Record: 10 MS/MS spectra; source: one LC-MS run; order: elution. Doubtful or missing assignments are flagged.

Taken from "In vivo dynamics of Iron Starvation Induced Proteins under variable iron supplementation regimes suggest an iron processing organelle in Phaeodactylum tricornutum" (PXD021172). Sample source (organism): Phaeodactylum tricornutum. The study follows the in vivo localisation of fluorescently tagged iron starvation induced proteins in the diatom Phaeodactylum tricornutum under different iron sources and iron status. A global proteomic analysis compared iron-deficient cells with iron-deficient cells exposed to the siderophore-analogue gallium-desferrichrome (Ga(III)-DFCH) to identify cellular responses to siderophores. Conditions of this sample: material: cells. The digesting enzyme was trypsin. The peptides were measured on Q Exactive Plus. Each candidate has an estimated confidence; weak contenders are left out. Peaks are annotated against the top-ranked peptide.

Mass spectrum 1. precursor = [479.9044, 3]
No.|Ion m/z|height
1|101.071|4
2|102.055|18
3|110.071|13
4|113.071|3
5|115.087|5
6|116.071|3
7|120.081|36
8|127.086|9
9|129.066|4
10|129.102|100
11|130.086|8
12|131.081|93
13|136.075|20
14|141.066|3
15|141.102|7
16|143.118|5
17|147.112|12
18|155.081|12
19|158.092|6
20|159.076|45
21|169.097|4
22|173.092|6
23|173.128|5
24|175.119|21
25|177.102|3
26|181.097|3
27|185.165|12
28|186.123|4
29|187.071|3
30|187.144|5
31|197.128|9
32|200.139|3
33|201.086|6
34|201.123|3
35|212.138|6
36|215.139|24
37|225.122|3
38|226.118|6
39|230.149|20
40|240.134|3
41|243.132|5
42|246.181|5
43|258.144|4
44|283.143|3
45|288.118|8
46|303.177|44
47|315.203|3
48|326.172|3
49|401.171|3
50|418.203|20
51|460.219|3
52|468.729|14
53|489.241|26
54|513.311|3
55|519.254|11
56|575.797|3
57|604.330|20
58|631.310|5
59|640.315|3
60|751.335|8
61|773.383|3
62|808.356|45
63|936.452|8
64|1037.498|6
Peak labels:
* 175.119 = y1 +R
* 303.177 = y3 +GA
* 418.203 = y4 +N[+0.9840]
* 489.241 = y5 +A
* 751.335 = y7 +FD
* 808.356 = y8 +G
* 936.452 = y9 +K
* 468.729 = y9^2+
* 1037.498 = y10 +T
* 519.254 = y10^2+
* 575.797 = y11^2+ +I
* 640.315 = y12^2+ +E
* 159.076 = b2 +SA
* 288.118 = b3 +E
* 158.092 = y1-17
* 460.219 = y9-17^2+
* 631.310 = y12-18^2+
* 141.066 = b2-18
* 131.081 = a2
* 101.071 = int(GA-28)
* 129.066 = int(GA)
* 173.092 = int(AE-28)
* 186.123 = int(KG)
* 187.071 = int(DA)
* 187.144 = int(IT-28)
* 197.128 = int(IT-18)
* 201.086 = int(AE)
* 212.138 = int(TK-18)
* 215.139 = int(IT)
* 225.122 = int(EI-18)
* 230.149 = int(TK)
* 243.132 = int(EI)
* 102.055 = imm E
* 120.081 = imm F
Putative peptide: SAEITKGFDAN[+0.9840]GAR (prob. 0.99)
PTMs: deamidation on N11
Intensity explained: 65%
Cleavages seen: 10 of 13

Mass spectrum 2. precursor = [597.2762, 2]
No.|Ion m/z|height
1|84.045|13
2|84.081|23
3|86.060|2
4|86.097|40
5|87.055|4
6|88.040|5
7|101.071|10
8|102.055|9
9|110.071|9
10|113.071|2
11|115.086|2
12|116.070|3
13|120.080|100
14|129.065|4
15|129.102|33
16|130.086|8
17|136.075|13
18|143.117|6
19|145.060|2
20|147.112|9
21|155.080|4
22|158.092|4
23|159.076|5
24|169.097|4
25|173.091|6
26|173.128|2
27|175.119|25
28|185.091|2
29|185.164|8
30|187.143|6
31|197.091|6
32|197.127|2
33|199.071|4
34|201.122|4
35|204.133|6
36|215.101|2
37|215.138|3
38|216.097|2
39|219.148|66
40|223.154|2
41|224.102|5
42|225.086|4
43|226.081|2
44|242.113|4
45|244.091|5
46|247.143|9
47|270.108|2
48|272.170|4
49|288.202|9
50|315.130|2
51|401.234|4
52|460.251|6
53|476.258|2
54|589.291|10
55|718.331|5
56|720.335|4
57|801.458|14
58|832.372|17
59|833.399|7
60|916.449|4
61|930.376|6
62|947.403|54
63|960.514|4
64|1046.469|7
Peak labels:
* 175.119 = y1 +R
* 288.202 = y2 +L
* 460.251 = y3 +D[+57.0215]
* 589.291 = y4 +E
* 718.331 = y5 +E
* 832.372 = y6 +N
* 947.403 = y7 +D
* 1046.469 = y8 +V
* 247.143 = b2 +FV
* 158.092 = y1-17
* 930.376 = y7-17
* 219.148 = a2
* 215.101 = int(VD)
* 216.097 = int(NE-28)
* 226.081 = int(NE-18)
* 244.091 = int(NE)
* 84.045 = imm E-18
* 86.097 = imm L/I
* 87.055 = imm N
* 88.040 = imm D
* 102.055 = imm E
* 120.080 = imm F
Putative peptide: FVDNEED[+57.0215]LR (prob. 0.70); alternatively another sequence or form (prob. 0.30)

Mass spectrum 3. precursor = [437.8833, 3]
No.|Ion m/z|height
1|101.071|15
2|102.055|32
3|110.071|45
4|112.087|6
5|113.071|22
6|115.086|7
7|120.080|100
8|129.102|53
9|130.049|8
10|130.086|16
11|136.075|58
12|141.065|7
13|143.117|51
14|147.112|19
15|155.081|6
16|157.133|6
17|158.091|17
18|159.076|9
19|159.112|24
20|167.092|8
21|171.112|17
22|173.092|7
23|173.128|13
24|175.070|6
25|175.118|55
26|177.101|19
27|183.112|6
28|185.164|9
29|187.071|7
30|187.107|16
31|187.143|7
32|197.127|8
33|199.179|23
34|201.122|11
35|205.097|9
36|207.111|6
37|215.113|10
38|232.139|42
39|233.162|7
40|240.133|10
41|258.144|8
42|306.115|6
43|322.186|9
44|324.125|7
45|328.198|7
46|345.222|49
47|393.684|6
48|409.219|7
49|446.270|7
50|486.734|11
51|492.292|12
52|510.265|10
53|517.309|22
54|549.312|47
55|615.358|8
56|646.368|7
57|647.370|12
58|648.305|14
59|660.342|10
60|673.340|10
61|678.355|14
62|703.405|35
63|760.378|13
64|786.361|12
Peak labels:
* 175.118 = y1 +R
* 232.139 = y2 +G
* 345.222 = y3 +L
* 492.292 = y4 +F
* 549.312 = y5 +G
* 678.355 = y6 +E
* 158.091 = y1-17
* 215.113 = y2-17
* 328.198 = y3-17
* 660.342 = y6-18
* 102.055 = imm E
* 112.087 = imm R-17
* 120.080 = imm F
Putative peptide: [+57.0215]-M[+15.9949]KETAEGFLGR (prob. 0.50); alternatively M[+15.9949]KE[+57.0215]TAEGFLGR (prob. 0.15); alternatively another sequence or form (prob. 0.35)

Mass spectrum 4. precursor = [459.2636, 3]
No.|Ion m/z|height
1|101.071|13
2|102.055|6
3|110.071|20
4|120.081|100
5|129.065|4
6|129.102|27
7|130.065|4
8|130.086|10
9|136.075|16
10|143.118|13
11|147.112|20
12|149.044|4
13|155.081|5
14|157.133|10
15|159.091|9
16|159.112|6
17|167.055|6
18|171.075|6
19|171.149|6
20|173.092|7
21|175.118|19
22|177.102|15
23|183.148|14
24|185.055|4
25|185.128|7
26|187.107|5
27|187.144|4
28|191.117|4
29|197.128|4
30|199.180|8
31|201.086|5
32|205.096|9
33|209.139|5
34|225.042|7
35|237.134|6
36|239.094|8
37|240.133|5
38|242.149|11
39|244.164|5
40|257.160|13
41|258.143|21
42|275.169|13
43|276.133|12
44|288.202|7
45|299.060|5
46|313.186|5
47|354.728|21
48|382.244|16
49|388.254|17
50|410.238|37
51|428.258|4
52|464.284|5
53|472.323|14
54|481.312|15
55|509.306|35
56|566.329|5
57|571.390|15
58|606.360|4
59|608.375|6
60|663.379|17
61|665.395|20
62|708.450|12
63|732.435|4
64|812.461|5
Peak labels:
* 147.112 = y1 +K
* 275.169 = y2 +Q
* 388.254 = y3 +L
* 606.360 = y5 +FA
* 663.379 = y6 +G
* 129.065 = b1 +[+57.0215]-A
* 129.102 = y1-18
* 130.086 = y1-17
* 257.160 = y2-18
* 258.143 = y2-17
* 101.071 = a1
* 276.133 = int(GFA)
* 313.186 = int(ALQ)
* 120.081 = imm F
Putative peptide: [+57.0215]-AAMLAVVGFALQK (prob. 0.60); alternatively AAM[+57.0215]LAVVGFALQK (prob. 0.05); alternatively another sequence or form (prob. 0.35)

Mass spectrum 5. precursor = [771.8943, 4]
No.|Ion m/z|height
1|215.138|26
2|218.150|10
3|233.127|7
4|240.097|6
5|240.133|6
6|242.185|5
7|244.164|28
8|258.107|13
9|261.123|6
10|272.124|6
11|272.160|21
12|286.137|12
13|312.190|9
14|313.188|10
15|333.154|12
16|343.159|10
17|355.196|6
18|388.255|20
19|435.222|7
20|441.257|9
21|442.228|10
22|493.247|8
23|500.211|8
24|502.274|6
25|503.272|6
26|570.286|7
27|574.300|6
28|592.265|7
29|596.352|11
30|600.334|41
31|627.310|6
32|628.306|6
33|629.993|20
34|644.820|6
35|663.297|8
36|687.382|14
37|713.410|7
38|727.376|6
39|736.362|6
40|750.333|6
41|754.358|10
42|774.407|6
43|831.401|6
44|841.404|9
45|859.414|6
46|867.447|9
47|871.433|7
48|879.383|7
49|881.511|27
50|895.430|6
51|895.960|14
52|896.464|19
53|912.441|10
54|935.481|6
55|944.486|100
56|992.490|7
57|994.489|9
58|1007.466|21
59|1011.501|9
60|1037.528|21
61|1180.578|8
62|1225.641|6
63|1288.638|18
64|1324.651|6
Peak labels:
* 218.150 = y2 +AK
* 388.255 = y4 +GL
* 600.334 = y6 +PD
* 713.410 = y7 +L
* 881.511 = y9 +PA
* 441.257 = y9^2+
* 774.407 = y15^2+
* 867.447 = y16^2+ +W
* 895.960 = y17^2+ +G
* 944.486 = y18^2+ +P
* 629.993 = y18^3+
* 1037.528 = y19^2+ +W
* 313.188 = b3 +LAQ
* 442.228 = b4 +E
* 570.286 = b5 +Q
* 627.310 = b6 +G
* 841.404 = b8 +VD
* 912.441 = b9 +A
* 1011.501 = b10 +V
* 935.481 = y18-18^2+
* 994.489 = b10-17
* 240.097 = int(QE-18)
* 258.107 = int(QE)
* 272.124 = int(GVD)
* 286.137 = int(VDA)
* 343.159 = int(GVDA)
* 355.196 = int(EKP)
* 592.265 = int(PGWGH[+57.0215])
* 663.297 = int(PGWGH[+57.0215]A)
* 896.464 = y17^2+ M+1
Putative peptide: LAQEQGVDAVWPGWGH[+57.0215]ASEKPALPDGLAK (prob. 0.45); alternatively LAQEQGVDAVWPGWGHASE[+57.0215]KPALPDGLAK (prob. 0.20); alternatively LAQEQGVDAVWPGWGHASEK[+57.0215]PALPDGLAK (prob. 0.05); alternatively another sequence or form (prob. 0.30)

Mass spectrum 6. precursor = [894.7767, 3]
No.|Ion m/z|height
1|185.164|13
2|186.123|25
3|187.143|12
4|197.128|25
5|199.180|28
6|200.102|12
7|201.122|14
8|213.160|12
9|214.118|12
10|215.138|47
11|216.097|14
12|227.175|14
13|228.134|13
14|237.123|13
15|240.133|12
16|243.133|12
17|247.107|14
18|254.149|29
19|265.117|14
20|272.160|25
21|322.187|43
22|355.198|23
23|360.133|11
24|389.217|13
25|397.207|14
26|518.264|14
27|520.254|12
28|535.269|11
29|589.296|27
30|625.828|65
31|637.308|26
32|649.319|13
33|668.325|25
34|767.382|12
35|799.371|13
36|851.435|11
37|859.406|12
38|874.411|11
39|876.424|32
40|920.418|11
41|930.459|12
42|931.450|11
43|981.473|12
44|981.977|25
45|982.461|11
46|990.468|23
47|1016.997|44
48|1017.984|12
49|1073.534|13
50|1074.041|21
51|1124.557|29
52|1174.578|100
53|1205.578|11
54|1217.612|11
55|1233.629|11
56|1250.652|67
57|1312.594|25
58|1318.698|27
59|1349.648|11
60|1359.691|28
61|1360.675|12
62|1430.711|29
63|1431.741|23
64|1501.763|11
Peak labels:
* 397.207 = y3 +SYK
* 668.325 = y6 +AAE
* 767.382 = y7 +V
* 930.459 = y8 +Y
* 1174.578 = y10 +PF
* 1359.691 = y12 +GK
* 1430.711 = y13 +A
* 1501.763 = y14 +A
* 851.435 = y16^2+ +AQ[+0.9840]
* 931.450 = y17^2+ +C[+57.0215]
* 981.977 = y18^2+ +T
* 1074.041 = y20^2+ +LA
* 1124.557 = y21^2+ +T
* 272.160 = b3 +LGT
* 981.473 = b9
* 254.149 = b3-18
* 518.264 = b5-18
* 200.102 = int(AAG)
Putative peptide: LGTYTLATC[+57.0215]AQ[+0.9840]AAGKPFYVAAESYK (prob. 0.85); alternatively another sequence or form (prob. 0.15)
PTMs: carbamidomethylation on C9 and deamidation on Q11
Intensity explained: 31%
Cleavages seen: 14 of 24

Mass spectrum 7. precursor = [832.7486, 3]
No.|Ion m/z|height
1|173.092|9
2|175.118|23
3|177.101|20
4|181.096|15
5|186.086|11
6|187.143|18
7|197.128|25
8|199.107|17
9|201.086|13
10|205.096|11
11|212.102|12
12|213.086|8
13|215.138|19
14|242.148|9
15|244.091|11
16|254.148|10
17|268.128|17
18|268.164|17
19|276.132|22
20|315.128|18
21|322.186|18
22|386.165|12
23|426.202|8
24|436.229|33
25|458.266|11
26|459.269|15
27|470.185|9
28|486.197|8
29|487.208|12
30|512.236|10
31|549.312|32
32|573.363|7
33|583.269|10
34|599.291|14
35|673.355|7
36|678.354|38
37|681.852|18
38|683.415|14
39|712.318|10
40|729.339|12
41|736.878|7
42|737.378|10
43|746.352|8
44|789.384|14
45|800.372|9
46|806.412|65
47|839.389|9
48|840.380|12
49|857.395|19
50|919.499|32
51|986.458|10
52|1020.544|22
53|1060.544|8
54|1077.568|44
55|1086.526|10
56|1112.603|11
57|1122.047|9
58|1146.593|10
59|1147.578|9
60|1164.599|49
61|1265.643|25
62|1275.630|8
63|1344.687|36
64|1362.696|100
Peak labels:
* 175.118 = y1 +R
* 322.186 = y2 +F
* 436.229 = y3 +N
* 549.312 = y4 +L
* 678.354 = y5 +E
* 806.412 = y6 +Q
* 919.499 = y7 +L
* 1020.544 = y8 +T
* 1077.568 = y9 +G
* 1164.599 = y10 +S
* 1265.643 = y11 +T
* 1362.696 = y12 +P
* 681.852 = y12^2+
* 215.138 = b2 +IT
* 729.339 = b7
* 800.372 = b8 +A
* 857.395 = b9 +G
* 789.384 = y6-17
* 1060.544 = y9-17
* 1146.593 = y10-18
* 1147.578 = y10-17
* 1344.687 = y12-18
* 736.878 = y13-18^2+
* 197.128 = b2-18
* 268.164 = b3-18
* 512.236 = b5-17
* 583.269 = b6-17
* 712.318 = b7-17
* 839.389 = b9-18
* 986.458 = b10-18
* 187.143 = a2
* 173.092 = int(TA)
* 177.101 = int(GF-28)
* 181.096 = int(PT-18)
* 186.086 = int(NA)
* 199.107 = int(PT)
* 201.086 = int(AE)
* 205.096 = int(GF)
* 242.148 = int(LQ)
* 244.091 = int(EN)
* 276.132 = int(FQ)
* 315.128 = int(AEN)
* 386.165 = int(AENA)
* 737.378 = y13-18^2+ M+1
Putative peptide: ITAENAEAGFQPTSGTLQELNFR picked at isotope +2 (prob. 0.99)
PTMs: none
Intensity explained: 81%
Cleavages seen: 16 of 22

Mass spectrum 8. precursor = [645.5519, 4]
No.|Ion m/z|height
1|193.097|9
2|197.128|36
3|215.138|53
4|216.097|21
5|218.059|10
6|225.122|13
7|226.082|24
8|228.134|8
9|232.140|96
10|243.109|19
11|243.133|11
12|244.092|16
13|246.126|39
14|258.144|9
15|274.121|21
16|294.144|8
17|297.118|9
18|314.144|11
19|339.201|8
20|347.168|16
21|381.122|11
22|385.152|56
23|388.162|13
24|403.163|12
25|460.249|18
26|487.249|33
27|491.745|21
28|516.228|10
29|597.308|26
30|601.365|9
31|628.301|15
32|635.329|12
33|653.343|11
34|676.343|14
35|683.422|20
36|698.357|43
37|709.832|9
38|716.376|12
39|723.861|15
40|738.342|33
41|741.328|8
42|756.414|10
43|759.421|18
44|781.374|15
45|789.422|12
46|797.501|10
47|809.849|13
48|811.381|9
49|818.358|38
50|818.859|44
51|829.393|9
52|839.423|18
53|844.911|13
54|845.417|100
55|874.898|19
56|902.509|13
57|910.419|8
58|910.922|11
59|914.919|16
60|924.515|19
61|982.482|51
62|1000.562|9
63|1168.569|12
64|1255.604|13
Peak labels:
* 232.140 = y2 +GR
* 347.168 = y3 +D
* 460.249 = y4 +L
* 597.308 = y5 +H
* 698.357 = y6 +T
* 845.417 = y7 +F
* 982.482 = y8 +H
* 491.745 = y8^2+
* 1168.569 = y9 +W
* 1255.604 = y10 +S
* 628.301 = y10^2+
* 709.832 = y11^2+ +Y
* 738.342 = y12^2+ +G
* 818.358 = y13^2+ +C[+57.0215]
* 874.898 = y14^2+ +L
* 910.419 = y15^2+ +A
* 243.133 = b2 +EI
* 403.163 = b3 +C[+57.0215]
* 829.393 = b7
* 809.849 = y13-17^2+
* 225.122 = b2-18
* 385.152 = b3-18
* 741.328 = b6-17
* 811.381 = b7-18
* 215.138 = a2
* 218.059 = int(C[+57.0215]G)
* 228.134 = int(LN)
* 243.109 = int(NQ)
* 246.126 = int(IC[+57.0215]-28)
* 274.121 = int(IC[+57.0215])
* 314.144 = int(NQA)
* 381.122 = int(C[+57.0215]GY)
* 388.162 = int(C[+57.0215]LN)
* 818.859 = y13^2+ M+1
* 910.922 = y15^2+ M+1
Putative peptide: EIC[+57.0215]LNQALC[+57.0215]GYSWHFTHLDGR picked at isotope +2 (prob. 0.99)
PTMs: carbamidomethylation on C3 and carbamidomethylation on C9
Intensity explained: 67%
Cleavages seen: 16 of 20

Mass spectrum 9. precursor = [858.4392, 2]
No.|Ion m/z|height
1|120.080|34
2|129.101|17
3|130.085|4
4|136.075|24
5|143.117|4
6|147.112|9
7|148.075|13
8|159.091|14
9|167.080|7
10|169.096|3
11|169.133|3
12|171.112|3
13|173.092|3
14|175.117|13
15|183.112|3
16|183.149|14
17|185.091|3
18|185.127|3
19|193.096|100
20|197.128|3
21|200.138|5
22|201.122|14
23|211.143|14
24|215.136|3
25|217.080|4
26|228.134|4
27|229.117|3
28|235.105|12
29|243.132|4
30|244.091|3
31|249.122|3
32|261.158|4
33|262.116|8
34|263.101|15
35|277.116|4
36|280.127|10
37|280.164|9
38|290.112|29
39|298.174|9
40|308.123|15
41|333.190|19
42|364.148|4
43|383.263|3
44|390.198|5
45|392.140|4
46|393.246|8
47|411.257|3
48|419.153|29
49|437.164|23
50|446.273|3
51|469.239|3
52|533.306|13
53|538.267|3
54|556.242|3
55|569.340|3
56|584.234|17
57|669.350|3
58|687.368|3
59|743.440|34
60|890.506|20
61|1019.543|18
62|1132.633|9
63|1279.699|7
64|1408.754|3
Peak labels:
* 147.112 = y1 +K
* 333.190 = y2 +W
* 446.273 = y3 +I
* 533.306 = y4 +S
* 743.440 = y6 +PI
* 890.506 = y7 +F
* 1019.543 = y8 +E
* 1132.633 = y9 +I
* 1279.699 = y10 +F
* 1408.754 = y11 +E
* 308.123 = b2 +[+57.0215]-YS
* 437.164 = b3 +E
* 584.234 = b4 +F
* 129.101 = y1-18
* 130.085 = y1-17
* 290.112 = b2-18
* 419.153 = b3-18
* 193.096 = a1
* 280.127 = a2
* 183.112 = int(IS-18)
* 183.149 = int(PI-28)
* 201.122 = int(IS)
* 211.143 = int(PI)
* 215.136 = int(IE-28)
* 217.080 = int(SE)
* 243.132 = int(IE)
* 249.122 = int(EF-28)
* 261.158 = int(FI)
* 277.116 = int(EF)
* 280.164 = int(PIS-18)
* 298.174 = int(PIS)
* 364.148 = int(SEF)
* 390.198 = int(EFI)
* 411.257 = int(PISI)
* 120.080 = imm F
* 136.075 = imm Y
* 159.091 = imm W
Putative peptide: [+57.0215]-YSEFIEFPISIWK (prob. 0.70); alternatively another sequence or form (prob. 0.30)

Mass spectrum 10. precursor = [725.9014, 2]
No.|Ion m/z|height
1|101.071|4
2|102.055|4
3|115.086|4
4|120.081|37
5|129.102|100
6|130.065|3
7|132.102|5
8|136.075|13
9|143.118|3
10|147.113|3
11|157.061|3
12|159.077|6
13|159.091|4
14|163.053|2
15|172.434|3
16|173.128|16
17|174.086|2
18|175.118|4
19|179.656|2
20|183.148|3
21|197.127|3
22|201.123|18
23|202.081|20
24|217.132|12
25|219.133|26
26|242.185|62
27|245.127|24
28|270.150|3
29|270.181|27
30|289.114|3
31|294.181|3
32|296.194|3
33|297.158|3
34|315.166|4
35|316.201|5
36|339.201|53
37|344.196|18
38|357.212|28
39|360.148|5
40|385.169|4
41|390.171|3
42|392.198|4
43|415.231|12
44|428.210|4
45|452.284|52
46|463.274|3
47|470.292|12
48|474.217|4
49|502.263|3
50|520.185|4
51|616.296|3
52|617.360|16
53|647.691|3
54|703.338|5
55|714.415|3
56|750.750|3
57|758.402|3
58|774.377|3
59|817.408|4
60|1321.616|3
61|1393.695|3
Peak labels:
* 132.102 = y1 +I
* 219.133 = y2 +S
* 270.181 = b2 +[+57.0215]-VL
* 357.212 = b3 +S
* 470.292 = b4 +L
* 617.360 = b5 +F
* 714.415 = b6 +P
* 201.123 = y2-18
* 315.166 = y3-18
* 474.217 = y5-17
* 817.408 = y8-17
* 339.201 = b3-18
* 452.284 = b4-18
* 129.102 = a1
* 242.185 = a2
* 159.077 = int(AS)
* 174.086 = int(SN-28)
* 202.081 = int(SN)
* 217.132 = int(FP-28)
* 245.127 = int(FP)
* 289.114 = int(SNS)
* 344.196 = int(PFV)
* 360.148 = int(ASNS)
* 415.231 = int(PFVA)
* 502.263 = int(PFVAS)
* 120.081 = imm F
Putative peptide: [+57.0215]-VLSLFPFVASNSI (prob. 0.75); alternatively another sequence or form (prob. 0.25)